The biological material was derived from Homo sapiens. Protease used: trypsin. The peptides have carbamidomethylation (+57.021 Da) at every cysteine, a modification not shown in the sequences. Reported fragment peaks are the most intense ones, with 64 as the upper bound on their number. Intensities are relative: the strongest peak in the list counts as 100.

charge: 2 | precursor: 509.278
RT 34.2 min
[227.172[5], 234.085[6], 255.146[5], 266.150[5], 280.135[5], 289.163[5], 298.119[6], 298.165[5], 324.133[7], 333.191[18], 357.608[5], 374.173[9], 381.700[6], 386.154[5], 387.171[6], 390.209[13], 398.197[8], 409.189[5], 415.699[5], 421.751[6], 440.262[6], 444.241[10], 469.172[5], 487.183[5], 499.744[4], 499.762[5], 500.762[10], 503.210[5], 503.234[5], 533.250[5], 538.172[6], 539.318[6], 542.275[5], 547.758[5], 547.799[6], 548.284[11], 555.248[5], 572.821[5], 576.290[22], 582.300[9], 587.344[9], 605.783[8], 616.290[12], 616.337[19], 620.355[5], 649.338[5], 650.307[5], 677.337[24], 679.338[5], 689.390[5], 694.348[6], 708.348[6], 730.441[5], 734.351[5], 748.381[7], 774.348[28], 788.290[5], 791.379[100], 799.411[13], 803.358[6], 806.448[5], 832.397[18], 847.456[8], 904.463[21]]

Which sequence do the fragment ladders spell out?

Precursor: m/z 509.278; charge: 2+; neutral mass: 1016.541 Da.

y ladder from the C-terminus, baseline water + proton = 19.018:
y2 289.163: +270.145 = a gap that fits N + R (order open)
y3 390.209: +101.046 = T
y4 576.290: +186.081 = W
y5 677.337: +101.047 = T
y6 791.379: +114.042 = N
y7 904.463: +113.084 = L/I
Delta mass, final y ion to intact peptide (MH+): 113.09 = L/I

Reading, N- to C-terminus: LLNTWT[270.145 Da] (unresolved stretches are given as masses). L is written for L/I.

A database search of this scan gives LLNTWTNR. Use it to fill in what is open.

Gap 270.145 -> NR (270.144)
Calculated mass 1016.540 Da; observed 1016.541 Da.

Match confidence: firm, 99%
Fragment ions: 227.172 (b2+) | 280.135 (y4-NH3++) | 289.163 (y2+) | 390.209 (y3+) | 500.762 (prec-NH3++) | 576.290 (y4+) | 677.337 (y5+) | 774.348 (y6-NH3+) | 791.379 (y6+) | 904.463 (y7+)